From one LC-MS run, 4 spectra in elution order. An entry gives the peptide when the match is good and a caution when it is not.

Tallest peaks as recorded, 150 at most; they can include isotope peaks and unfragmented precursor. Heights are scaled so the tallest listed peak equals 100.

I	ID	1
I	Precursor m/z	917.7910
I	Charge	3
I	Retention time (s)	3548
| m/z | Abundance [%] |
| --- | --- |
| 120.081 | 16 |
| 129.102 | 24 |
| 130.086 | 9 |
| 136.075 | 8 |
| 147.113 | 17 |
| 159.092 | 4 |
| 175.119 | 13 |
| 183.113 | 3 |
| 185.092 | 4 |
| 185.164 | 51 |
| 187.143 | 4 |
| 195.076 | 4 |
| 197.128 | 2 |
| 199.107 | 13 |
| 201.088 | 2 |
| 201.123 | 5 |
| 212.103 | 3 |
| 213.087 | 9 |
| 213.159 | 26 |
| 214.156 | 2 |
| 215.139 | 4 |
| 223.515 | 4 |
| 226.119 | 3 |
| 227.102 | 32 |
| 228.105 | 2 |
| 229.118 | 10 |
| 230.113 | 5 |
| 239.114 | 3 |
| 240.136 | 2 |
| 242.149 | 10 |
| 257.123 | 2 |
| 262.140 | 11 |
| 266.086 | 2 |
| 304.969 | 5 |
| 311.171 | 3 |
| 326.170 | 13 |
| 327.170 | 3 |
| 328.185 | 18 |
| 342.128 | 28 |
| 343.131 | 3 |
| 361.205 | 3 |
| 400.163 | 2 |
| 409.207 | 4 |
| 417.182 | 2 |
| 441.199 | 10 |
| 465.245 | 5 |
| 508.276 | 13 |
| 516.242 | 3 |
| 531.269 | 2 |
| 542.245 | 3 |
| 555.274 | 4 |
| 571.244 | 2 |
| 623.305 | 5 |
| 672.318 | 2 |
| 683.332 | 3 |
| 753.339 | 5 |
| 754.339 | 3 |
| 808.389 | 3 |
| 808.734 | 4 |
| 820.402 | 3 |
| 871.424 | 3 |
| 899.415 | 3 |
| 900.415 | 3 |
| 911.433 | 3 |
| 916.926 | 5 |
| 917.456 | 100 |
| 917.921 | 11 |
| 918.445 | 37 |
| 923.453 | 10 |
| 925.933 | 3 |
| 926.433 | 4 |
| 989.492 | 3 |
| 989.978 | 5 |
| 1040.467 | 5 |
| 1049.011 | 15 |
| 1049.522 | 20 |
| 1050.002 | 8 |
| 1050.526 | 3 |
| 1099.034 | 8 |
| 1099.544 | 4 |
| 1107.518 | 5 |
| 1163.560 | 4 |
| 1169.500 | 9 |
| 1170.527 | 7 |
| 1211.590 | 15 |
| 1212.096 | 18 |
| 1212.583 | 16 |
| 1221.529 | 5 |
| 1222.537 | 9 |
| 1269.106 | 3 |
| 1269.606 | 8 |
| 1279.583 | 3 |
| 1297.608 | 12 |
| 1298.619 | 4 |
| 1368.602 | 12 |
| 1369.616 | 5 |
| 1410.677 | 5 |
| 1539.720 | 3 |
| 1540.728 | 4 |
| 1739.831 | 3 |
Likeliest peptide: VLDPEVTQQTVELKEEC[Carbamidomethyl]KDFVDK as its M+2 isotope
Confidence: 0.99
PTMs: carbamidomethylation on C17 | Formula: C119H193N29O43S | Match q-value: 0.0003
What each peak is: 147.113 y1; 262.140 y2; 361.205 y3; 508.276 y4; 623.305 y5; 911.433 y7; 1040.467 y8; 1169.500 y9; 1297.608 y10; 1410.677 y11; 1539.720 y12; 1739.831 y14; 1049.011 y17²⁺; 1211.590 y20²⁺; 1269.106 y21²⁺; 213.159 b2; 328.185 b3; 129.102 y1-H2O; 130.086 y1-NH3; 1279.583 y10-H2O; 925.933 y15-NH3²⁺; 989.492 y16-H2O²⁺; 989.978 y16-NH3²⁺; 185.164 a2; 183.113 VT-H2O internal; 185.092 DP-CO internal; 199.107 PE-CO internal; 201.123 VT internal; 212.103 TQ-H2O internal; 213.087 DP internal; 227.102 PE internal; 229.118 LD internal; 230.113 TQ internal; 257.123 QQ internal; 326.170 LDP internal; 342.128 DPE internal; 441.199 DPEV internal; 555.274 PEVTQ internal; 683.332 PEVTQQ internal; 120.081 imm F; 228.105 PE internal iso1; 327.170 LDP internal iso1; 343.131 DPE internal iso1; 926.433 y15-NH3²⁺ iso1; 1212.096 y20²⁺ iso1; 1269.606 y21²⁺ iso1; 1298.619 y10 iso1; 1540.728 y12 iso1

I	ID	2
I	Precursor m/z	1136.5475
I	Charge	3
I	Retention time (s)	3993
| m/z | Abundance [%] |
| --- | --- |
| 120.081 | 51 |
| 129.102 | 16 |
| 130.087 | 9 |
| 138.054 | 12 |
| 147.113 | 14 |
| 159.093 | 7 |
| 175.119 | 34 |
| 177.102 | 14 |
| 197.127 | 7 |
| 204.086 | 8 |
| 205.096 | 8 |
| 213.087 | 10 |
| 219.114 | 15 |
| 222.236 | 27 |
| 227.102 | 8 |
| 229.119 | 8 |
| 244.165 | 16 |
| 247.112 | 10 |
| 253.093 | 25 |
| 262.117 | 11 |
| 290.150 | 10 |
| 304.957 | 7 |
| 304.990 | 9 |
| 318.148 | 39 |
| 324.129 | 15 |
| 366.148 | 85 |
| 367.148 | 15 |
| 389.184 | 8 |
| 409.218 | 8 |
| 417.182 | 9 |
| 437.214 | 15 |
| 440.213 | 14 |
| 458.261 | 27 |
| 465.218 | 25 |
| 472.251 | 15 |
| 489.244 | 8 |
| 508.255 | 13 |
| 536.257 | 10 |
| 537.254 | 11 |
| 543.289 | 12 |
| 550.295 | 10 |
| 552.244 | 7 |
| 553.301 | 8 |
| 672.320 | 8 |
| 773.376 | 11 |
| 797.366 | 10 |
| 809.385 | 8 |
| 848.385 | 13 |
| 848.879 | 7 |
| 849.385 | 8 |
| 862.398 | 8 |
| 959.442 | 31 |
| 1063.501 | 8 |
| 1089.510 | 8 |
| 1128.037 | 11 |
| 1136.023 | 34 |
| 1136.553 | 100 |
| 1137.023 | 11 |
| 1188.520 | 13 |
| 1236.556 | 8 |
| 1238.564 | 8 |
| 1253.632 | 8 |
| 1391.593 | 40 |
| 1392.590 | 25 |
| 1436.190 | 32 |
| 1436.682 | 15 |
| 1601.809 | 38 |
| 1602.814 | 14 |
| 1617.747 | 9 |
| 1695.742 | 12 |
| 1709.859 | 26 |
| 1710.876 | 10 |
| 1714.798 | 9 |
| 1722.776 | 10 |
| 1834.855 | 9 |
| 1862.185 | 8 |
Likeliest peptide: FAM[Oxidation]VAPDVQIEDGKGTILISSEEGETEANNPK as its M+2 isotope
Confidence: 0.70
Not ruled out: FAM[Oxidation]VAPDVQ[Deamidated]IEDGKGTILISSEEGETEANNPK as its M+1 isotope, probability 0.20
A deamidated peptide is hard to tell from a heavier isotope of the unmodified one.
What each peak is (first sequence): 147.113 y1; 244.165 y2; 472.251 y4; 543.289 y5; 672.320 y6; 773.376 y7; 959.442 y9; 1391.593 y13; 1617.747 y15; 809.385 y15²⁺; 219.114 b2; 366.148 b3; 465.218 b4; 536.257 b5; 129.102 y1-H2O; 130.087 y1-NH3; 508.255 a5; 318.148 AM[Oxidation]V internal; 389.184 AM[Oxidation]VA internal; 440.213 PDVQ internal; 553.301 PDVQI internal; 120.081 imm F; 367.148 b3 iso1; 1392.590 y13 iso1

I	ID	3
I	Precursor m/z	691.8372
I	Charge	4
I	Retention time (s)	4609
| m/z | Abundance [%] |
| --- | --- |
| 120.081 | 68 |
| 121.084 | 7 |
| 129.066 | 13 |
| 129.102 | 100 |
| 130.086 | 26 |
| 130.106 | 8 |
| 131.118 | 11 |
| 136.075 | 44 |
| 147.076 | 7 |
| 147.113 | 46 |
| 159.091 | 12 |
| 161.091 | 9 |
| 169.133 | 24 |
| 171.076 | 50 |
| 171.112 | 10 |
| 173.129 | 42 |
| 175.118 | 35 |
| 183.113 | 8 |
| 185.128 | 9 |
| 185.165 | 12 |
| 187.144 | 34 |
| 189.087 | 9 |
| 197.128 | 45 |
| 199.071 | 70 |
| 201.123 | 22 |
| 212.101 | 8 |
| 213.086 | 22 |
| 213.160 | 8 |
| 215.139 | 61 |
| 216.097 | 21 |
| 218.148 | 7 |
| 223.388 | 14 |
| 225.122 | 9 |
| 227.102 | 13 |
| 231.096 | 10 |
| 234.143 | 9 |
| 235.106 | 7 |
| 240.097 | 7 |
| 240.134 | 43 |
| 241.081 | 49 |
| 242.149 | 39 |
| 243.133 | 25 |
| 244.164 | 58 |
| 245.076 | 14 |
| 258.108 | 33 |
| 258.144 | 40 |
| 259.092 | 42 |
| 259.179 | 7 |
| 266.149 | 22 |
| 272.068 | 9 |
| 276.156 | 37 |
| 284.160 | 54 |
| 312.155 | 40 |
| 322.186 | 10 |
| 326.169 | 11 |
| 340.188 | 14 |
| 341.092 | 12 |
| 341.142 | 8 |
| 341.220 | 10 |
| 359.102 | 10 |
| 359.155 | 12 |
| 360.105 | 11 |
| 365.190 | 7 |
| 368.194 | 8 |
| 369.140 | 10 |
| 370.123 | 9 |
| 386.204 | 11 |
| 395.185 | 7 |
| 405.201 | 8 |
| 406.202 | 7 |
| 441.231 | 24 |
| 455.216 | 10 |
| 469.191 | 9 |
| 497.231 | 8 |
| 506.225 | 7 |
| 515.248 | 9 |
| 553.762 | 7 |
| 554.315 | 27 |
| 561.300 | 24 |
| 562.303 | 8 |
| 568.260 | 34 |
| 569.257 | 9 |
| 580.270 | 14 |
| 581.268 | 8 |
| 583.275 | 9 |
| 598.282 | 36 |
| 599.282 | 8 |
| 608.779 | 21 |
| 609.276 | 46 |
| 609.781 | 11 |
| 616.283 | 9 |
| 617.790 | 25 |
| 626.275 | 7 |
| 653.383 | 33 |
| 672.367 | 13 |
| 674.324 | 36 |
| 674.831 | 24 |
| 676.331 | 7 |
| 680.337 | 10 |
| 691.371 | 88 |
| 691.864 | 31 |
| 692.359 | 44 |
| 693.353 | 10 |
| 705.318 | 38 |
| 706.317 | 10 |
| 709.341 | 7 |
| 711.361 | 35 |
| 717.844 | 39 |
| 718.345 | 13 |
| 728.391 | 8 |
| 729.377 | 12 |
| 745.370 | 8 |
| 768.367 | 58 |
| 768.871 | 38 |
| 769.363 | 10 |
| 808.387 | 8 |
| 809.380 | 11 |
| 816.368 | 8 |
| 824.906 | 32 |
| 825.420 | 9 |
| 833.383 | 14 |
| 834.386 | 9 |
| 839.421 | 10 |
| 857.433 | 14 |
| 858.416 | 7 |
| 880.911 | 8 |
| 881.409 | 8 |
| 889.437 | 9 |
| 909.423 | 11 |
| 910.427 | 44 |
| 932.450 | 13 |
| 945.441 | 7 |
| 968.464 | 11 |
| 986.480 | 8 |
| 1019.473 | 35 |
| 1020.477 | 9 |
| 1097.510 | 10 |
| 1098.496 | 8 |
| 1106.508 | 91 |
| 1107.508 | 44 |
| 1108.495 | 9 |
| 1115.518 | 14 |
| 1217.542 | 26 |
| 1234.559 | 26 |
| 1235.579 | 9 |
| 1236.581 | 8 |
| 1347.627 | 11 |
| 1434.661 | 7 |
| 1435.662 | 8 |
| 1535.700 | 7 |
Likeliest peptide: EKQETLQEEITSLQSSVQHYEEK as its M+1 isotope
Confidence: 0.99
PTMs: none | Formula: C117H187N31O46 | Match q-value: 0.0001
What each peak is: 147.113 y1; 276.156 y2; 405.201 y3; 568.260 y4; 705.318 y5; 833.383 y6; 932.450 y7; 1019.473 y8; 1106.508 y9; 553.762 y9²⁺; 1234.559 y10; 617.790 y10²⁺; 1347.627 y11; 674.324 y11²⁺; 1434.661 y12; 717.844 y12²⁺; 1535.700 y13; 768.367 y13²⁺; 824.906 y14²⁺; 889.437 y15²⁺; 258.144 b2; 386.204 b3; 515.248 b4; 616.283 b5; 729.377 b6; 365.190 b6²⁺; 857.433 b7; 986.480 b8; 1115.518 b9; 129.102 y1-H2O; 130.086 y1-NH3; 1217.542 y10-NH3; 608.779 y10-H2O²⁺; 609.276 y10-NH3²⁺; 709.341 y12-NH3²⁺; 880.911 y15-NH3²⁺; 945.441 y16-NH3²⁺; 240.134 b2-H2O; 368.194 b3-H2O; 497.231 b4-H2O; 598.282 b5-H2O; 711.361 b6-H2O; 839.421 b7-H2O; 968.464 b8-H2O; 1097.510 b9-H2O; 1098.496 b9-NH3; 1235.579 b21-H2O²⁺; 341.142 QET-H2O internal; 359.155 QET internal; 136.075 imm Y; 130.106 y1-H2O iso1; 599.282 b5-H2O iso1; 609.781 y10-NH3²⁺ iso1; 674.831 y11²⁺ iso1; 706.317 y5 iso1; 718.345 y12²⁺ iso1; 768.871 y13²⁺ iso1; 834.386 y6 iso1; 881.409 y15-NH3²⁺ iso1; 1020.477 y8 iso1; 1107.508 y9 iso1; 1435.662 y12 iso1

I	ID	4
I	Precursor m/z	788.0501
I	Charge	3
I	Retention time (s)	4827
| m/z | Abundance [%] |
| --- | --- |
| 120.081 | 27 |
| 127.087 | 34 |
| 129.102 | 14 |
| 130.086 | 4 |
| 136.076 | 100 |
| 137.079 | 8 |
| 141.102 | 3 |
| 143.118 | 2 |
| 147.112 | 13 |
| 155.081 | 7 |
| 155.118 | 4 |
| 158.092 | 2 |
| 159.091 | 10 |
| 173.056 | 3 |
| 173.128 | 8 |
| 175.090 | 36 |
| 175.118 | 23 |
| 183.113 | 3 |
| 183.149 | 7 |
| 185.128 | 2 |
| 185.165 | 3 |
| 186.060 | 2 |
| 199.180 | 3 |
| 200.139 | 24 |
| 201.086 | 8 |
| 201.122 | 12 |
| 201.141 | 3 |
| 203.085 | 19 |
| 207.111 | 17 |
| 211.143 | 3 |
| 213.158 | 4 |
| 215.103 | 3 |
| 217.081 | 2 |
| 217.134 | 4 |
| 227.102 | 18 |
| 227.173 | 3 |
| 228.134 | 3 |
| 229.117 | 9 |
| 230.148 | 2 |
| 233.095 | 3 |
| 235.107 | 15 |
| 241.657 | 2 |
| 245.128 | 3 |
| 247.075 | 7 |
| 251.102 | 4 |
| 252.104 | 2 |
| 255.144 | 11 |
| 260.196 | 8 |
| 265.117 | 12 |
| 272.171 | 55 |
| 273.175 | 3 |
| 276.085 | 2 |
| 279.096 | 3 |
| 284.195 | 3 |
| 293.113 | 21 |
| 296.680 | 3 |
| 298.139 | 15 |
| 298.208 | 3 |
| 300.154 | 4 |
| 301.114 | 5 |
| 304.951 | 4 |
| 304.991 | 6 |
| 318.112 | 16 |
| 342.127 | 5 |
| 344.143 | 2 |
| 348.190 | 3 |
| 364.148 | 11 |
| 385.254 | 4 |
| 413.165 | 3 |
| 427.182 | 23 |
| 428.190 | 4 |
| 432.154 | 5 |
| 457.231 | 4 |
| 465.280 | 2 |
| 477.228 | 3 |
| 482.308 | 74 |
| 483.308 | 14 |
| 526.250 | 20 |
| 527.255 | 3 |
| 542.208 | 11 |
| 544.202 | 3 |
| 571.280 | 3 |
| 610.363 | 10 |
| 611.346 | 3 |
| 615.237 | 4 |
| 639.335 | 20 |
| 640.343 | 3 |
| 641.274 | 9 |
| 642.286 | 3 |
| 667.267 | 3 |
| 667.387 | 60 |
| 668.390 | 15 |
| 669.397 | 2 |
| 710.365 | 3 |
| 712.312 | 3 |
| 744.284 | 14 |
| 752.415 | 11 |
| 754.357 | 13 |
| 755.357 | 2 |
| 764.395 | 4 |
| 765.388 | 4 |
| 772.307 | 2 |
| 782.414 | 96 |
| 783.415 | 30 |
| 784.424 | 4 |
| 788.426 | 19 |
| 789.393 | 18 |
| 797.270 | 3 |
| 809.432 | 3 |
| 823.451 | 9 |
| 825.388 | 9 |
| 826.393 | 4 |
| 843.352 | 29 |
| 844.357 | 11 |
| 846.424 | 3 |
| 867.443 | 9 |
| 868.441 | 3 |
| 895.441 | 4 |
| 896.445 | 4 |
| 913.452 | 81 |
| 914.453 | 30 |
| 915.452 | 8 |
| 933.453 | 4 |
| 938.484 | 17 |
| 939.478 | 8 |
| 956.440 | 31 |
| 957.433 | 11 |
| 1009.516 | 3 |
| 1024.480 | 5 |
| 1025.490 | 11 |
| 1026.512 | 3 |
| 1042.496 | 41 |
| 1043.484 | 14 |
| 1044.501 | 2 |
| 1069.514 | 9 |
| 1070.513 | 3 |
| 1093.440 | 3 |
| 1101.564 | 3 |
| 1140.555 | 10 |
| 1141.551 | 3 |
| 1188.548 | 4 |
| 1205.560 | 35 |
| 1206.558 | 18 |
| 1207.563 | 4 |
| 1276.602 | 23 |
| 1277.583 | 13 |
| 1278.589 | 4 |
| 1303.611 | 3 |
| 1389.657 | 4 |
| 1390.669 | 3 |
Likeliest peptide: AMDPEAEVLLAYEM[Oxidation]N[Deamidated]GQPLPR as its M+1 isotope
Confidence: 0.90
PTMs: oxidation on M14 and deamidation on N15 | Formula: C102H161N25O35S2
What each peak is: 175.118 y1; 272.171 y2; 385.254 y3; 482.308 y4; 241.657 y4²⁺; 610.363 y5; 667.387 y6; 782.414 y7; 203.085 b2; 318.112 b3; 544.202 b5; 615.237 b6; 744.284 b7; 843.352 b8; 956.440 b9; 1069.514 b10; 1140.555 b11; 1303.611 b12; 158.092 y1-NH3; 255.144 y2-NH3; 465.280 y4-NH3; 765.388 y7-NH3; 175.090 a2; 173.056 N[Deamidated]G internal; 183.149 PL-CO internal; 185.128 LA internal; 185.165 VL-CO internal; 199.180 LL-CO internal; 201.086 EA internal; 201.122 EV-CO internal; 207.111 AY-CO internal; 211.143 PL internal; 213.158 VL internal; 227.102 PE internal; 227.173 LL internal; 229.117 EV internal; 235.107 AY internal; 247.075 MD internal; 265.117 YE-CO internal; 293.113 YE internal; 298.139 PEA internal; 300.154 AEV internal; 301.114 N[Deamidated]GQ internal; 342.127 DPE internal; 348.190 LAY internal; 364.148 AYE internal; 413.165 DPEA internal; 427.182 PEAE internal; 526.250 PEAEV internal; 639.335 PEAEVL internal; 136.076 imm Y; 137.079 imm Y iso1; 273.175 y2 iso1; 428.190 PEAE internal iso1; 483.308 y4 iso1; 527.255 PEAEV internal iso1; 640.343 PEAEVL internal iso1; 668.390 y6 iso1; 669.397 y6 iso2; 783.415 y7 iso1; 784.424 y7 iso2; 844.357 b8 iso1; 1070.513 b10 iso1; 1141.551 b11 iso1

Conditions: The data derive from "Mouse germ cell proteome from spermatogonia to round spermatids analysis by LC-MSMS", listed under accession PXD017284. Material from Mus musculus was analysed. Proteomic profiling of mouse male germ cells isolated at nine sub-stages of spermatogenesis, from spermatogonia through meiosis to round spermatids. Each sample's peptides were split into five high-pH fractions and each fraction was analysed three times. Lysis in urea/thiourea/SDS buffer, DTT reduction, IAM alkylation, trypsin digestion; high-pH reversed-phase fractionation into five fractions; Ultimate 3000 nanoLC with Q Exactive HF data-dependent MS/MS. Experimental condition: material: male germ cells; time: round spermatids; fraction: fraction 1. Digested with trypsin. Tandem mass spectra were obtained on Q Exactive HF by means of HCD fragmentation.